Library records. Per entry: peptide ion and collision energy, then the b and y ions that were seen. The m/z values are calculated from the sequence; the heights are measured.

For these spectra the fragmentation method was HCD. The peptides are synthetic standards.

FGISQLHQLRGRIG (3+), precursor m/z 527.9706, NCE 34
(717.918, 0.52) y13²⁺
(689.407, 0.20) y12²⁺
(632.865, 1.00) y11²⁺
(589.349, 0.16) y10²⁺
(525.320, 0.17) y9²⁺
(512.782, 0.02) b9²⁺
(468.778, 0.16) y8²⁺
(405.213, 0.01) b4
(402.246, 0.02) y4
(400.248, 0.04) y7²⁺
(336.219, 0.01) y6²⁺
(318.181, 0.02) b3
(205.097, 0.09) b2
(189.123, 0.02) y2

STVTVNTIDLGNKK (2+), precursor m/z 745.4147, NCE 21
(1202.674, 0.43) y11
(1101.626, 0.35) y10
(1002.558, 1.00) y9
(931.473, 0.32) b9
(888.515, 0.29) y8
(787.467, 0.18) y7
(674.383, 0.30) y6
(651.375, 0.72) y12²⁺
(601.841, 0.64) y11²⁺
(559.356, 0.72) y5
(551.317, 0.06) y10²⁺
(488.271, 0.11) b5
(446.272, 0.09) y4
(389.251, 0.05) y3
(389.203, 0.31) b4
(189.087, 0.05) b2
(147.113, 0.10) y1

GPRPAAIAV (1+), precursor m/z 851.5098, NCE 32
(794.488, 0.05) y8
(734.431, 0.19) b8
(697.436, 0.16) y7
(663.394, 0.12) b7
(550.310, 0.10) b6
(541.334, 0.28) y6
(479.272, 0.07) b5
(408.235, 0.01) b4
(311.183, 1.00) b3
(189.123, 0.02) y2
(155.081, 0.04) b2

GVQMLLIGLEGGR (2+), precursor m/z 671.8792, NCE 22
(1186.661, 0.02) y11
(1168.639, 0.01) b12
(1111.618, 0.01) b11
(1058.603, 0.15) y10
(1054.597, 0.04) b10
(927.562, 0.18) y9
(925.554, 0.07) b9
(814.478, 0.51) y8
(812.470, 0.12) b8
(755.448, 0.37) b7
(701.394, 0.57) y7
(643.368, 0.13) y12²⁺
(642.364, 0.44) b6
(593.834, 0.18) y11²⁺
(588.310, 1.00) y6
(531.289, 0.20) y5
(529.805, 0.01) y10²⁺
(529.280, 0.33) b5
(418.204, 0.16) y4
(416.196, 0.15) b4
(407.743, 0.01) y8²⁺
(289.162, 0.15) y3
(285.156, 0.24) b3
(232.140, 0.03) y2
(175.119, 0.02) y1
(157.097, 0.05) b2

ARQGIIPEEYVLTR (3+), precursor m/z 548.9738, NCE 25
(1256.663, 0.01) b11
(1157.595, 0.01) b10
(1119.604, 0.01) y9
(1006.520, 0.30) y8
(994.532, 0.05) b9
(909.468, 0.08) y7
(865.489, 0.03) b8
(780.425, 0.14) y6
(735.901, 0.01) b13²⁺
(685.377, 0.01) b12²⁺
(651.382, 0.15) y5
(639.394, 0.74) b6
(628.835, 0.01) b11²⁺
(579.301, 0.03) b10²⁺
(560.306, 0.04) y9²⁺
(526.310, 0.35) b5
(503.764, 1.00) y8²⁺
(497.769, 0.04) b9²⁺
(488.319, 0.11) y4
(433.248, 0.01) b8²⁺
(413.226, 0.01) b4
(390.716, 0.01) y6²⁺
(389.251, 0.11) y3
(368.727, 0.03) b7²⁺
(356.204, 0.01) b3
(326.195, 0.02) y5²⁺
(320.200, 0.04) b6²⁺
(276.167, 0.04) y2
(263.658, 0.02) b5²⁺
(244.663, 0.01) y4²⁺
(228.146, 0.01) b2
(207.116, 0.01) b4²⁺
(175.119, 0.01) y1

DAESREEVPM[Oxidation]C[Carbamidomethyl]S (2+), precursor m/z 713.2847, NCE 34
(1160.489, 0.06) b10
(1110.455, 0.01) y9
(1013.453, 0.01) b9
(916.401, 0.88) b8
(817.332, 0.74) b7
(688.290, 0.03) b6
(609.237, 0.03) y5
(580.748, 0.01) b10²⁺
(559.247, 0.03) b5
(510.169, 1.00) y4
(507.230, 0.03) b9²⁺
(458.704, 0.02) b8²⁺
(413.116, 0.15) y3
(409.170, 0.01) b7²⁺
(403.146, 0.01) b4
(316.114, 0.02) b3
(266.081, 0.28) y2
(187.071, 0.04) b2
(106.050, 0.01) y1

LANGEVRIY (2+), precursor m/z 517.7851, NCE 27
(921.479, 0.37) y8
(850.442, 1.00) y7
(740.405, 0.05) b7
(736.399, 0.44) y6
(679.377, 0.09) y5
(550.335, 0.23) y4
(451.266, 0.11) y3
(427.248, 0.02) b8²⁺
(425.725, 0.08) y7²⁺
(370.706, 0.02) b7²⁺
(299.171, 0.07) b3
(295.165, 0.03) y2
(185.128, 0.37) b2
(182.081, 0.13) y1

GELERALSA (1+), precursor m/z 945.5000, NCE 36
(856.452, 0.22) b8
(769.420, 0.25) b7
(759.436, 0.82) y7
(656.336, 0.30) b6
(646.352, 0.12) y6
(585.299, 1.00) b5
(517.309, 0.81) y5
(429.198, 0.35) b4
(300.155, 0.89) b3
(187.071, 0.70) b2
(177.087, 0.15) y2

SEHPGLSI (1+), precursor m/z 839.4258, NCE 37
(623.351, 0.16) y6
(508.215, 0.21) b5
(486.292, 0.58) y5
(354.141, 1.00) b3
(219.134, 0.26) y2

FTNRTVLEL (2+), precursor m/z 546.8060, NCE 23
(961.510, 0.59) b8
(945.536, 0.06) y8
(844.489, 0.18) y7
(832.468, 1.00) b7
(719.383, 0.51) b6
(620.315, 0.06) b5
(574.345, 0.01) y5
(519.267, 0.05) b4
(481.259, 0.70) b8²⁺
(416.737, 0.17) b7²⁺
(374.229, 0.16) y3
(360.195, 0.06) b6²⁺
(261.145, 0.25) y2
(249.123, 0.09) b2
(132.102, 0.26) y1

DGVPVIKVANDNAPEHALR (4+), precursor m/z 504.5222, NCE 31
(1306.650, 0.02) y12
(1207.581, 0.04) y11
(1136.544, 0.04) y10
(907.474, 0.08) y8
(823.952, 0.04) y15²⁺
(793.432, 0.14) y7
(774.418, 0.17) y14²⁺
(722.394, 1.00) y6
(717.876, 0.28) y13²⁺
(653.829, 0.19) y12²⁺
(625.342, 0.10) y5
(604.294, 0.13) y11²⁺
(581.988, 0.27) y16³⁺
(568.776, 0.12) y10²⁺
(549.637, 0.08) y15³⁺
(516.615, 0.16) y14³⁺
(496.299, 0.26) y4
(478.920, 0.09) y13³⁺
(454.241, 0.09) y8²⁺
(397.219, 0.10) y7²⁺
(361.701, 0.50) y6²⁺
(359.240, 0.18) y3
(313.174, 0.01) y5²⁺
(288.203, 0.07) y2
(272.124, 0.18) b3
(248.653, 0.17) y4²⁺
(175.119, 0.13) y1
(173.056, 0.17) b2

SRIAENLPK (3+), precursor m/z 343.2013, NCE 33
(671.347, 0.30) b6
(557.304, 0.29) b5
(471.293, 0.06) y4
(428.262, 0.43) b4
(357.224, 0.32) b3
(244.166, 1.00) y2
(244.140, 0.73) b2
(147.113, 0.62) y1

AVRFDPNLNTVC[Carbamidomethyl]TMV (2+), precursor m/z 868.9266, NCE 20
(1619.767, 0.04) b14
(1488.726, 0.21) b13
(1387.679, 0.34) b12
(1263.571, 0.03) y11
(1227.648, 1.00) b11
(1148.544, 0.14) y10
(1128.580, 0.22) b10
(1027.532, 0.24) b9
(913.489, 0.35) b8
(824.364, 0.14) y7
(810.387, 0.35) b14²⁺
(800.405, 0.08) b7
(744.867, 0.50) b13²⁺
(710.321, 0.07) y6
(694.343, 0.16) b12²⁺
(614.328, 0.23) b11²⁺
(609.273, 0.09) y5
(589.309, 0.36) b5
(564.793, 0.16) b10²⁺
(510.205, 0.71) y4
(474.282, 0.04) b4
(350.174, 0.21) y3
(327.214, 0.06) b3
(249.127, 0.24) y2